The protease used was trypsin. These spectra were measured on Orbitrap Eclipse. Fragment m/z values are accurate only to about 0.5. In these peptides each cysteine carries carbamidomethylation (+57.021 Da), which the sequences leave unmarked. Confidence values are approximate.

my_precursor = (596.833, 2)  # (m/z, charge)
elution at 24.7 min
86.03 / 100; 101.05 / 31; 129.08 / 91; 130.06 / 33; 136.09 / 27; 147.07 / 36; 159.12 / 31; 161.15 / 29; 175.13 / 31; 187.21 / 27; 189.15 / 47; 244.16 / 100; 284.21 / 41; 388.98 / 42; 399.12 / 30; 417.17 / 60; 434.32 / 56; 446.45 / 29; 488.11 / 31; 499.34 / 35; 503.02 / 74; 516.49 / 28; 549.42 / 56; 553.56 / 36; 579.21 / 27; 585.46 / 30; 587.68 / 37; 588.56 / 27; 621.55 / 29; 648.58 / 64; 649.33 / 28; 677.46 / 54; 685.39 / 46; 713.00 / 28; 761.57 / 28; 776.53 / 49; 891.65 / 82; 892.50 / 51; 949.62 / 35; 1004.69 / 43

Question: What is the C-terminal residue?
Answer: K (lysine).

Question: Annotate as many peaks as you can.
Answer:
244.16 y2
86.03 imm L/I
129.08 y1-H2O
891.65 y8
503.02 y9(2+)
417.17 b4
549.42 y5
677.46 y6
892.50 y8+i
776.53 y7
189.15 b2
1004.69 y9
388.98 y7(2+)
284.21 b3-H2O
587.68 prec-H2O(2+)
553.56 y10(2+)
147.07 y1
949.62 b9
446.45 y8(2+)
161.15 a2
516.49 b5
136.09 imm Y

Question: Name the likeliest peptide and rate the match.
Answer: STIDVKYAAPK
How sure: 99%

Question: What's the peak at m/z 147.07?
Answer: That peak, m/z 147.07, is y1: the last residue (K), charge 1+.

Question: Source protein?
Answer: Eukaryotic porin protein (TGME49_263300, A0A125YUK0), residues 75 to 85.

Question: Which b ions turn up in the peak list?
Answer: b2, b4, b5 and b9.

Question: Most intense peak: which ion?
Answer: m/z 244.16 is y2: the last 2 residues (PK), charge 1+.